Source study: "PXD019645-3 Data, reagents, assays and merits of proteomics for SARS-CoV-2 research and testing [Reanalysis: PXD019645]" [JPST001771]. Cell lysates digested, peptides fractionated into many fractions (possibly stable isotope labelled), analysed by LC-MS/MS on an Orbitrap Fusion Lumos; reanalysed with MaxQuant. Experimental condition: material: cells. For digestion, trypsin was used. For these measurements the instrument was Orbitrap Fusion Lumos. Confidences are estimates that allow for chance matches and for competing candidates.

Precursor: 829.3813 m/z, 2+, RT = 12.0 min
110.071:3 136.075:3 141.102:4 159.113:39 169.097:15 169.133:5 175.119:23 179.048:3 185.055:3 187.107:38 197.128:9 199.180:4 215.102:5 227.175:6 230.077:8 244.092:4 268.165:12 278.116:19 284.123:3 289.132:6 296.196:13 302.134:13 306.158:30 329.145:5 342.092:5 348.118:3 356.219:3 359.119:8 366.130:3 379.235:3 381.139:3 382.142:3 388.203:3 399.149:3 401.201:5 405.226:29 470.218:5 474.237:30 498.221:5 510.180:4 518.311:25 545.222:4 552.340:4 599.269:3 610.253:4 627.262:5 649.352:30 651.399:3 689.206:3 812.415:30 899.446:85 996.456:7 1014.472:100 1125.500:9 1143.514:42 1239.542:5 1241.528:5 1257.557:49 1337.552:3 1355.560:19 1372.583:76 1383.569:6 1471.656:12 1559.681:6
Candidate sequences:
1. VSVDNEDSYMLVMR (0.99)
PTMs: none
Molecular formula: C69H112N18O25S2
Calculated monoisotopic mass: 1656.7487 Da
Error: -0.4 ppm
Bonds covered: 12 of 13
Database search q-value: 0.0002
Observed mass: 1656.748 Da
Order taken from the database: V1-S2
Peak identities: 175.119 [y1 +R]; 306.158 [y2 +M]; 405.226 [y3 +V]; 518.311 [y4 +L]; 649.352 [y5 +M]; 812.415 [y6 +Y]; 899.446 [y7 +S]; 1014.472 [y8 +D]; 1143.514 [y9 +E]; 1257.557 [y10 +N]; 1372.583 [y11 +D]; 1471.656 [y12 +V]; 187.107 [b2 +VS]; 401.201 [b4 +VD]; 289.132 [y2-NH3]; 388.203 [y3-NH3]; 996.456 [y8-H2O]; 1125.500 [y9-H2O]; 1239.542 [y10-H2O]; 1355.560 [y11-NH3]; 169.097 [b2-H2O]; 268.165 [b3-H2O]; 498.221 [b5-NH3]; 627.262 [b6-NH3]; 159.113 [a2]; 215.102 [int. VD]; 230.077 [int. DN]; 244.092 [int. NE]; 284.123 [int. SVD-H2O]; 302.134 [int. SVD]; 329.145 [int. VDN]; 348.118 [int. DSY-H2O]; 359.119 [int. DNE]; 366.130 [int. DSY]; 382.142 [int. SYM]; 136.075 [immonium Y]